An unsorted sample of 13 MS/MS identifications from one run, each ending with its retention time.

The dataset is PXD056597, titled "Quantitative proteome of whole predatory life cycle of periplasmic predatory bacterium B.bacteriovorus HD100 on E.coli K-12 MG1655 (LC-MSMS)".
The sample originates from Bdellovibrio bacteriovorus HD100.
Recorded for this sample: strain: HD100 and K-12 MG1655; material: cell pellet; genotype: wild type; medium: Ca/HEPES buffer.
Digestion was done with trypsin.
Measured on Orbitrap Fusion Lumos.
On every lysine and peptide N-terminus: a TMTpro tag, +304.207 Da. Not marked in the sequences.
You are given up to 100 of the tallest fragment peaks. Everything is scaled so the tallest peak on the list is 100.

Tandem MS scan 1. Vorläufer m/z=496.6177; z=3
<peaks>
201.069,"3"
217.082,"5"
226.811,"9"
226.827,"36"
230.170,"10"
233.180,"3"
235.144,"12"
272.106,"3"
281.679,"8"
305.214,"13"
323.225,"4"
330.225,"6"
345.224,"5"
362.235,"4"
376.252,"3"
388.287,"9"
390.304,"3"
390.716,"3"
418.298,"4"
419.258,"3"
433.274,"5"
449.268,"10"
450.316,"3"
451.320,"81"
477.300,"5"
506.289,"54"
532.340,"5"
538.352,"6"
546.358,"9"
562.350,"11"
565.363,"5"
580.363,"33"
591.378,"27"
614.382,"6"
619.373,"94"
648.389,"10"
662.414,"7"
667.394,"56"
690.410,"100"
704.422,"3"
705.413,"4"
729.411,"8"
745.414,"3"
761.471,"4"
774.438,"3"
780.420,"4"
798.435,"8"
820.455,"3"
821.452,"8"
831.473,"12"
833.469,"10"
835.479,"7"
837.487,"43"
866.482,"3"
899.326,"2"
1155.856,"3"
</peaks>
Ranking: {"GSGLAMSEK": 0.99}
Labelled peaks:
internal SE: 217.08
y2-H2O 2+: 281.68
tag ion: 305.21
b1: 362.24
y4-H2O 2+: 390.72
b2: 449.27
y1: 451.32
b3: 506.29
y2-H2O: 562.35
y2: 580.36
a4: 591.38
b4: 619.37
a5: 662.41
y3: 667.39
b5: 690.41
y4-H2O: 780.42
y4: 798.44
b6: 821.45
RT: 50.3 min

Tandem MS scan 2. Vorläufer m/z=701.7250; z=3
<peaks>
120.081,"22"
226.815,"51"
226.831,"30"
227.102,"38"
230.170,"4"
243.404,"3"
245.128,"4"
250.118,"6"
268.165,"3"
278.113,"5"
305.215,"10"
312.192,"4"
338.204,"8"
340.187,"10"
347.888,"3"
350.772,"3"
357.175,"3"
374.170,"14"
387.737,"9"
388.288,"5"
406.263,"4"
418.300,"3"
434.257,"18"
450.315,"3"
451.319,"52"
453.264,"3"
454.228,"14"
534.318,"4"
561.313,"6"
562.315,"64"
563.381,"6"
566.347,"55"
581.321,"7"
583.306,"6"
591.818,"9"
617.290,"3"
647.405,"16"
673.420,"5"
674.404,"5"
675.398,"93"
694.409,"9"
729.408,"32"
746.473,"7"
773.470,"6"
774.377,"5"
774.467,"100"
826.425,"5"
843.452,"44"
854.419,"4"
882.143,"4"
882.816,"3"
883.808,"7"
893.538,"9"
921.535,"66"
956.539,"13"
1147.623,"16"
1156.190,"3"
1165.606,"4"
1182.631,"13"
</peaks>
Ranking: {"EQIVFPEINYDK": 0.99}
Labelled peaks:
immonium F: 120.08
internal PE: 227.10
internal FP: 245.13
internal NY-CO: 250.12
internal NY: 278.11
tag ion: 305.22
internal PEI: 340.19
internal EIN: 357.18
internal FPE: 374.17
a1: 406.26
b1: 434.26
y1: 451.32
internal PEIN: 454.23
a2: 534.32
b2: 562.32
y2: 566.35
y7-NH3 2+: 583.31
y7 2+: 591.82
internal PEINY: 617.29
a3: 647.41
b3: 675.40
y3: 729.41
a4: 746.47
b4: 774.47
y4-NH3: 826.43
y4: 843.45
a5: 893.54
b5: 921.54
y5: 956.54
b7: 1147.62
y7-NH3: 1165.61
y7: 1182.63
RT: 80.2 min

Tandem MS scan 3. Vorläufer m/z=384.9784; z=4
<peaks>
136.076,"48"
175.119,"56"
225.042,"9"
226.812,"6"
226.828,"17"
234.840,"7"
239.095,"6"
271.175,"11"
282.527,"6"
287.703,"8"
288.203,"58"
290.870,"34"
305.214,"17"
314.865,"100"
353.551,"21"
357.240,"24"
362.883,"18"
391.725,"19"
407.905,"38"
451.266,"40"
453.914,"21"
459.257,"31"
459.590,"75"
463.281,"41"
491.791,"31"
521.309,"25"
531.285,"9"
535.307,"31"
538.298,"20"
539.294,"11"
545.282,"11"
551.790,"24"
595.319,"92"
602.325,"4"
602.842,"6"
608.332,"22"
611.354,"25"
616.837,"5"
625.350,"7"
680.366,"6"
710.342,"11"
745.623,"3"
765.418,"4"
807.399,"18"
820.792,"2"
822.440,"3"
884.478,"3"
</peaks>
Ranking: {"LRRPDGSYIR": 0.99}
Labelled peaks:
immonium Y: 136.08
y1: 175.12
y2-NH3: 271.18
b2 2+: 287.70
y2: 288.20
tag ion: 305.21
b5 3+: 314.87
b3-NH3 2+: 357.24
b7 3+: 362.88
y3: 451.27
b5-NH3 2+: 463.28
b6-NH3 2+: 491.79
b7-NH3 2+: 535.31
y4: 538.30
y9-NH3 2+: 551.79
y5: 595.32
b8-NH3 2+: 616.84
b8 2+: 625.35
y6: 710.34
y7: 807.40
RT: 39.6 min

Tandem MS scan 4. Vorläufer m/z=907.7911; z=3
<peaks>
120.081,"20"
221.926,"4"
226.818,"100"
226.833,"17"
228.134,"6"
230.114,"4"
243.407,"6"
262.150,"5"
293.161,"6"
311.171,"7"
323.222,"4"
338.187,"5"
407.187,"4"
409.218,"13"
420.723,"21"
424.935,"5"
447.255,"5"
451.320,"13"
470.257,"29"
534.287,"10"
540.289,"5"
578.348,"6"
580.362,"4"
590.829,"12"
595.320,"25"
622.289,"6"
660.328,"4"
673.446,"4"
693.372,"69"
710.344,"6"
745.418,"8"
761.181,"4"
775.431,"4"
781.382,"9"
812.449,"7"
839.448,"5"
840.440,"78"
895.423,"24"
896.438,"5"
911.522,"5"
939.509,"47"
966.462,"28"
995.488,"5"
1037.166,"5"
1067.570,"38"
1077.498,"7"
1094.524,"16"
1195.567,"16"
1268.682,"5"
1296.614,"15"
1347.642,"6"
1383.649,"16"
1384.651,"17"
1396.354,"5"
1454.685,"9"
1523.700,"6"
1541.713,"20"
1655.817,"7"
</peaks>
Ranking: {"TATDFVQISASTTQANADSVFSR": 0.99}
Labelled peaks:
immonium F: 120.08
internal VQ: 228.13
internal TQ: 230.11
y2: 262.15
y3: 409.22
b3: 578.35
y5: 595.32
b4: 693.37
y6: 710.34
y7: 781.38
a5: 812.45
b5: 840.44
y8: 895.42
b6: 939.51
y9: 966.46
b7: 1067.57
y10-NH3: 1077.50
y10: 1094.52
y11: 1195.57
y12: 1296.61
y13: 1383.65
y13 M+1: 1384.65
y14: 1454.69
y15-H2O: 1523.70
y15: 1541.71
RT: 77.7 min

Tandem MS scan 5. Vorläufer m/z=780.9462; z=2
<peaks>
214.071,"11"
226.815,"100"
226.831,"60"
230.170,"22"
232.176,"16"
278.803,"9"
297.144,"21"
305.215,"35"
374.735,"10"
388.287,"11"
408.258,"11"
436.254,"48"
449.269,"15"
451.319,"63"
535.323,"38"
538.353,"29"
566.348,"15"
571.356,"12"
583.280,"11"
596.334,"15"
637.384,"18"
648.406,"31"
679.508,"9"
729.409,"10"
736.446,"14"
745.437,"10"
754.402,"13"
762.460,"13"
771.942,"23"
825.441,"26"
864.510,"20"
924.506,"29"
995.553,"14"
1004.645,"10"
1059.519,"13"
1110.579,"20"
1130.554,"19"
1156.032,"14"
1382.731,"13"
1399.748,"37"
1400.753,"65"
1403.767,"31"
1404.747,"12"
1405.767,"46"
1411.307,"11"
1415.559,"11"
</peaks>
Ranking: {"GSFTGAVADK": 0.99}
Labelled peaks:
tag ion: 305.22
b2: 449.27
y1: 451.32
y2: 566.35
b3: 596.33
y3: 637.38
y4: 736.45
b5: 754.40
precursor-H2O 2+: 771.94
b6: 825.44
y6: 864.51
b7: 924.51
b8: 995.55
b9: 1110.58
RT: 54.7 min

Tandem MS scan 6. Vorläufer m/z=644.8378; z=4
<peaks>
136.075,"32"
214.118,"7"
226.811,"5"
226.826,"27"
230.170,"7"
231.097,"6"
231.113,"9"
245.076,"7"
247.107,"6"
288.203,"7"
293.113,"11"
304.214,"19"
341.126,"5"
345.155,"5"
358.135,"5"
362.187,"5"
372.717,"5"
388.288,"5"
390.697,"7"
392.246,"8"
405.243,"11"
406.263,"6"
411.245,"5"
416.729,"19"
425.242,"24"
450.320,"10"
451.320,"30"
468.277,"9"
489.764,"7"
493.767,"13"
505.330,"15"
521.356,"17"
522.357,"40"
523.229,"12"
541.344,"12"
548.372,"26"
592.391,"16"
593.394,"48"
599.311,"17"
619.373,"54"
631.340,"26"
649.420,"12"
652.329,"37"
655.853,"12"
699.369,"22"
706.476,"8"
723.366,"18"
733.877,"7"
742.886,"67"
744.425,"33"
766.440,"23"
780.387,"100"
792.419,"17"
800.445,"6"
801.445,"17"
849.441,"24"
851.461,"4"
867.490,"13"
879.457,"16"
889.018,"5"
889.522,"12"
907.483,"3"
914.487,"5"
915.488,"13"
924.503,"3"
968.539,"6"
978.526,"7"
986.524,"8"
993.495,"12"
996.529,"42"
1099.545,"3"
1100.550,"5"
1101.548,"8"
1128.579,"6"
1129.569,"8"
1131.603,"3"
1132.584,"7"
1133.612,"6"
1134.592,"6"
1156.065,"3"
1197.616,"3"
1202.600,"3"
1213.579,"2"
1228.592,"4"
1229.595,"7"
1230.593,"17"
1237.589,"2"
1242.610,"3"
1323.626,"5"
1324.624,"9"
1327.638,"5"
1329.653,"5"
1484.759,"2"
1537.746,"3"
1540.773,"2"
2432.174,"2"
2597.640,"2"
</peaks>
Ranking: {"TMDAGVNVSSLSWDSDKR": 0.99}
Labelled peaks:
y2 2+: 304.21
y4 2+: 405.24
b1: 406.26
y7 2+: 599.31
b3: 652.33
y8 2+: 655.85
y9 2+: 699.37
b4: 723.37
y10-H2O 2+: 733.88
y10 2+: 742.89
b5: 780.39
y11 2+: 792.42
y12 2+: 849.44
a6: 851.46
b6: 879.46
y5-NH3: 907.48
y5: 924.50
b7: 993.50
y7: 1197.62
y10: 1484.76
RT: 68.3 min

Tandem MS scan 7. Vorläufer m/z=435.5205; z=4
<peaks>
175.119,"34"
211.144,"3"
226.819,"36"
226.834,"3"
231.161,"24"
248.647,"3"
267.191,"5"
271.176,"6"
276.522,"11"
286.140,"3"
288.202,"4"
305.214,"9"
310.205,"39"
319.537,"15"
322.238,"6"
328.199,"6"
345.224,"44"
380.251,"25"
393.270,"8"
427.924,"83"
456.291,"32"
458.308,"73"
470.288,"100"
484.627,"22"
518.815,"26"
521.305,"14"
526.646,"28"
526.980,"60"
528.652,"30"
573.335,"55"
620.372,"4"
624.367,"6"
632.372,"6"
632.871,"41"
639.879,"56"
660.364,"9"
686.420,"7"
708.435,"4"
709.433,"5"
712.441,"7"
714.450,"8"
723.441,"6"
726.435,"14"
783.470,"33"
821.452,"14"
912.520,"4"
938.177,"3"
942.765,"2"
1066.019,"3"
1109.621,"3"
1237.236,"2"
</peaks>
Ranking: {"RPIREPIDLGIR": 0.95}
Labelled peaks:
y1: 175.12
internal PI: 211.14
b1 2+: 231.16
y2-NH3: 271.18
b4 3+: 276.52
internal DLG: 286.14
y2: 288.20
tag ion: 305.21
b5 3+: 319.54
y3-NH3: 328.20
y3: 345.22
b8 3+: 427.92
y4: 458.31
b5-NH3 2+: 470.29
b10 3+: 484.63
b6-NH3 2+: 518.82
y5: 573.34
b8-H2O 2+: 632.37
b8-NH3 2+: 632.87
y11 2+: 639.88
y6: 686.42
b10 2+: 726.44
y7: 783.47
y8: 912.52
RT: 55.9 min

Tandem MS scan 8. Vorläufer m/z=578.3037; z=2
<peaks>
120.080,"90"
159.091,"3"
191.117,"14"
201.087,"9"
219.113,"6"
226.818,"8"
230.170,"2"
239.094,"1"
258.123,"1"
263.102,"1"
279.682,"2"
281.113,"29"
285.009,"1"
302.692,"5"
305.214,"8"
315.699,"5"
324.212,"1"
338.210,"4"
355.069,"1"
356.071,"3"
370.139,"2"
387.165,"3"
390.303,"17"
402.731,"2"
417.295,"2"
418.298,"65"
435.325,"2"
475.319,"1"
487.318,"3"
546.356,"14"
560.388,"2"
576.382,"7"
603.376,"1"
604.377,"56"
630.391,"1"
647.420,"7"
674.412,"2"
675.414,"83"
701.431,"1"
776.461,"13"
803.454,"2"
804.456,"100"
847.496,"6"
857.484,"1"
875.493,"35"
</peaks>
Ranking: {"IWAEAFD": 0.90}
Labelled peaks:
immonium F: 120.08
immonium W: 159.09
internal AF-CO: 191.12
internal AE: 201.09
internal AF: 219.11
internal WA: 258.12
y2-H2O: 263.10
y2: 281.11
tag ion: 305.21
internal WAE: 387.17
a1: 390.30
b1: 418.30
a2: 576.38
b2: 604.38
a3: 647.42
b3: 675.41
a4: 776.46
b4: 804.46
a5: 847.50
b5-H2O: 857.48
b5: 875.49
RT: 86.5 min

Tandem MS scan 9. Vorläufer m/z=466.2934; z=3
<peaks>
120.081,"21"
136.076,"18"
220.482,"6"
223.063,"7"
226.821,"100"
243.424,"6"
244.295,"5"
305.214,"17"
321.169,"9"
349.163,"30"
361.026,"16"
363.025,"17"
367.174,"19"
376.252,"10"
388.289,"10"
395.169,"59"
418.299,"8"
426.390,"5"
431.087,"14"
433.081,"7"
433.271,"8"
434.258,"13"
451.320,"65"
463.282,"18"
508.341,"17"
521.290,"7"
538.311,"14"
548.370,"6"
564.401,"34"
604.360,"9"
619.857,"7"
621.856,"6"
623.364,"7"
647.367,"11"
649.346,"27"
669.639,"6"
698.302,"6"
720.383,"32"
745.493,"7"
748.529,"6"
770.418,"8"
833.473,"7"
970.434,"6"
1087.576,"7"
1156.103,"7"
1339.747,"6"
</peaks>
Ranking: {"ESQALLK": 0.99}
Labelled peaks:
tag ion: 305.21
b1: 434.26
y1: 451.32
b2: 521.29
y2: 564.40
b3: 649.35
b4: 720.38
y4: 748.53
b5: 833.47
RT: 54.6 min

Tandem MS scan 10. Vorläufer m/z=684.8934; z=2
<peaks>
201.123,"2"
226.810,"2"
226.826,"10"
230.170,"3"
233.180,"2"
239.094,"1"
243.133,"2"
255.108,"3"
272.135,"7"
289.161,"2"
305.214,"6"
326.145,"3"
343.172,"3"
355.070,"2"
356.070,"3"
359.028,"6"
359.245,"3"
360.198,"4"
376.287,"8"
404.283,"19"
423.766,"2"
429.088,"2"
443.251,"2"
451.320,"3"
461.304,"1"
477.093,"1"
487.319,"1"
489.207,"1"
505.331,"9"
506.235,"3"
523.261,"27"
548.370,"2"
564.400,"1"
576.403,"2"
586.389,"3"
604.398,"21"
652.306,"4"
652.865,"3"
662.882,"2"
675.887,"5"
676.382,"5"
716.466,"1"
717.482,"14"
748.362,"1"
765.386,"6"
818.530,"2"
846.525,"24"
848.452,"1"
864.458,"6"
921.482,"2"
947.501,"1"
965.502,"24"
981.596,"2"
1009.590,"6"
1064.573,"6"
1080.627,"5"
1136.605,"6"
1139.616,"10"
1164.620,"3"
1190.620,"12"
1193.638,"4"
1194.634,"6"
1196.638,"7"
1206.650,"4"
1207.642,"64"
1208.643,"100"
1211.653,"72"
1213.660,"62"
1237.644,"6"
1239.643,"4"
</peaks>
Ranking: {"VTVIEYANR": 0.99}
Labelled peaks:
y2-NH3: 272.14
y2: 289.16
tag ion: 305.21
y3-NH3: 343.17
y3: 360.20
a1: 376.29
b1: 404.28
internal TVIE: 443.25
b2-H2O: 487.32
b2: 505.33
y4-NH3: 506.24
y4: 523.26
a3: 576.40
b3-H2O: 586.39
b3: 604.40
y5: 652.31
precursor-H2O 2+: 675.89
precursor-NH3 2+: 676.38
b4: 717.48
y6-NH3: 748.36
y6: 765.39
a5: 818.53
b5: 846.53
y7: 864.46
y8-H2O: 947.50
y8: 965.50
a6: 981.60
b6: 1009.59
b7: 1080.63
RT: 59.1 min

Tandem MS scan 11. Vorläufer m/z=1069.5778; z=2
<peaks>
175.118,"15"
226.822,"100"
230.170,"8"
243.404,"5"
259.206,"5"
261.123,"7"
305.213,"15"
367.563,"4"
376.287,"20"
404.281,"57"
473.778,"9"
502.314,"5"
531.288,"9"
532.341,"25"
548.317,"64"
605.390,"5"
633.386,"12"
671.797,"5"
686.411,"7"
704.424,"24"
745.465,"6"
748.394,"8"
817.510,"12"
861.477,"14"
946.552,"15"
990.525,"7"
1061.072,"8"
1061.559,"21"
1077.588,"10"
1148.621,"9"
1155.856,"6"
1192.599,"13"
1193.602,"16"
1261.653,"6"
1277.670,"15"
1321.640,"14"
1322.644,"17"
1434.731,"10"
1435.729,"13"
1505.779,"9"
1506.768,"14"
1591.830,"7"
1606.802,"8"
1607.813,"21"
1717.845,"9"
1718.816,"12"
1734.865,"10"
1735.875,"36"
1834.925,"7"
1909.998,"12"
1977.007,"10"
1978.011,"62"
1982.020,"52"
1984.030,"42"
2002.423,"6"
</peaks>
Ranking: {"VQTAIEMAEIAEPYIR": 0.99}
Labelled peaks:
y1: 175.12
internal PY: 261.12
tag ion: 305.21
a1: 376.29
b1: 404.28
y9 2+: 531.29
b2: 532.34
y4: 548.32
a3: 605.39
b3: 633.39
b4-H2O: 686.41
b4: 704.42
y6: 748.39
b5: 817.51
y7: 861.48
b6: 946.55
y8: 990.53
precursor-NH3 2+: 1061.07
y9: 1061.56
b7: 1077.59
b8: 1148.62
y10: 1192.60
y10 M+1: 1193.60
b9: 1277.67
y11: 1321.64
y11 M+1: 1322.64
y12: 1434.73
y12 M+1: 1435.73
y13: 1505.78
y14: 1606.80
y15-NH3: 1717.85
y15: 1734.87
RT: 90.3 min

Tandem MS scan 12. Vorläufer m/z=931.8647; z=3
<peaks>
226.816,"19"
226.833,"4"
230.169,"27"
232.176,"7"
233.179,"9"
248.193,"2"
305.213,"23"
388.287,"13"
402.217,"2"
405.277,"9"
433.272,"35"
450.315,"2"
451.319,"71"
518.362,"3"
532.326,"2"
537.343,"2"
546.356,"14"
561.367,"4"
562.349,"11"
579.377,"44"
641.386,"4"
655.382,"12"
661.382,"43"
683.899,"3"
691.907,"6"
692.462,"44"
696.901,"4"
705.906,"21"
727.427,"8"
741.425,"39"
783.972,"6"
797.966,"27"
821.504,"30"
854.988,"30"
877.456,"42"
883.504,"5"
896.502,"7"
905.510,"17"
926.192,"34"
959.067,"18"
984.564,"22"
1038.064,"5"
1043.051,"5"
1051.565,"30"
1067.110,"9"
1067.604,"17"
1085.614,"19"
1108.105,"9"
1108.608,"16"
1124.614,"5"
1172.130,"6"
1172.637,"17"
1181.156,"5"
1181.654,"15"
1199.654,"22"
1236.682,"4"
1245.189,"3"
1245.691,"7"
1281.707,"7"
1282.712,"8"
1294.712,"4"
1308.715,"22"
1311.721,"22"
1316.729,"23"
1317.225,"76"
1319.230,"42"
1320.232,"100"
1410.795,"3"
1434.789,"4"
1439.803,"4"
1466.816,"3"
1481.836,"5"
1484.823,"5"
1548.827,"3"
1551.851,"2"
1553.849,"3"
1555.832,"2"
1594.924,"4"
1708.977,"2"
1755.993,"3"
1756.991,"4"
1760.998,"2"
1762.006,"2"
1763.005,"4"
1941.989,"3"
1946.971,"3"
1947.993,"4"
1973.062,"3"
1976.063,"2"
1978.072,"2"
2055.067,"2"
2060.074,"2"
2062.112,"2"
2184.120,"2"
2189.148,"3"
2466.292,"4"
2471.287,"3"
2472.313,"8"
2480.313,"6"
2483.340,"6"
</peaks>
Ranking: {"QLDTDKTALNTYELQK": 0.99}
Labelled peaks:
tag ion: 305.21
a1: 405.28
b1: 433.27
y1: 451.32
a2: 518.36
b2: 546.36
y2-H2O: 561.37
y2-NH3: 562.35
y2: 579.38
b6 2+: 655.38
b3: 661.38
y3: 692.46
b7-H2O 2+: 696.90
b7 2+: 705.91
b8 2+: 741.43
b9 2+: 797.97
y4: 821.50
b10 2+: 854.99
b5: 877.46
b11-H2O 2+: 896.50
b11 2+: 905.51
precursor-NH3 3+: 926.19
y11 2+: 959.07
y5: 984.56
b13-NH3 2+: 1043.05
b13 2+: 1051.57
y13 2+: 1067.11
y6-H2O: 1067.60
y6: 1085.61
b14 2+: 1108.11
b14 2+ M+1: 1108.61
y14 2+: 1124.61
b15 2+: 1172.13
y15-NH3 2+: 1172.64
y15 2+: 1181.16
y7-H2O: 1181.65
y7: 1199.65
b7: 1410.80
y10-H2O: 1466.82
b8: 1481.84
y10: 1484.82
b9: 1594.92
b10: 1708.98
b12: 1973.06
RT: 66.5 min

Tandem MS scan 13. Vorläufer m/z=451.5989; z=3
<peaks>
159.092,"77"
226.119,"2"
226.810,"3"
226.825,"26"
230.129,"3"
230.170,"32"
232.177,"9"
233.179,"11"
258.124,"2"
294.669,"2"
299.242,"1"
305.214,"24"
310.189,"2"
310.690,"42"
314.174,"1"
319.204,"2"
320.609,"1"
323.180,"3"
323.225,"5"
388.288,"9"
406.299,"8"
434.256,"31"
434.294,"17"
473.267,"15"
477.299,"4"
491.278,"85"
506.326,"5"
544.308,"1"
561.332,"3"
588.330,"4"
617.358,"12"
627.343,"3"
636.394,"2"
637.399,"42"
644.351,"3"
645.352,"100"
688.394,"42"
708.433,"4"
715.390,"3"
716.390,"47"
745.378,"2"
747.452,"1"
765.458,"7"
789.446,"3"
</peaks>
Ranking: {"EGPGAWK": 0.99}
Labelled peaks:
immonium W: 159.09
internal PGA: 226.12
internal AW-CO: 230.13
internal AW: 258.12
tag ion: 305.21
y2-NH3 2+: 310.69
y2 2+: 319.20
b1: 434.26
y1-NH3: 434.29
b2-H2O: 473.27
b2: 491.28
b3: 588.33
a4: 617.36
b4-H2O: 627.34
y2: 637.40
b4: 645.35
a5: 688.39
y3: 708.43
b5: 716.39
y4-H2O: 747.45
y4: 765.46
RT: 53.6 min